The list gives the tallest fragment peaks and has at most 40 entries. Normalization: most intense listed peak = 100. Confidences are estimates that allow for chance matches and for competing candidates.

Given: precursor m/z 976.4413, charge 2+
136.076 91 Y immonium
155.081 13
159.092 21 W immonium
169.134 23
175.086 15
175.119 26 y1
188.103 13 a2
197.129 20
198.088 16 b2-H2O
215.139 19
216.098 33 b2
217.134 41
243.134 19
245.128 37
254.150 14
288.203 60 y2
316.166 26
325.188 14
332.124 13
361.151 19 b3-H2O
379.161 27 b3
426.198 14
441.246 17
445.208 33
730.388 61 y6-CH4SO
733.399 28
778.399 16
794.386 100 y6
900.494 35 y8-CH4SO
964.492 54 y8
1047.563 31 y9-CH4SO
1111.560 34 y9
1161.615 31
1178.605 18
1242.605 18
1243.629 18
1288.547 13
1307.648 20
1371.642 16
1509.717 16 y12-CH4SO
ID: NTYWEM[+15.9949]FGLPM[+15.9949]FDLR
Confidence in the match: tentative, 55%
Other candidates: NTYW[+15.9949]EMFGLPM[+15.9949]FDLR, tentative, 45%
Localization is not certain.

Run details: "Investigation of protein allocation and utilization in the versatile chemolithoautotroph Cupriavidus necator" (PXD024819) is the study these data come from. This sample is of Cupriavidus necator H16 origin. The study asks how the chemolithoautotroph Cupriavidus necator H16 allocates its proteome across growth conditions. Cells were grown in chemostats limited by fructose, formate, succinate or ammonium, with the dilution (growth) rate raised stepwise from 0.05 to 0.25 per hour. Steady-state proteomes were quantified label-free and used to constrain a resource balance analysis model. Experimental condition: strain: H16 (DSM 428); genome: GCA_000009285.2; material: whole cells; setting: chemostat steady state; medium: minimal medium, ammonium limitation (fructose carbon source); dilution rate: 0.20 per hour. Digest: trypsin. Spectra were acquired by HCD fragmentation; the instrument was Q Exactive HF.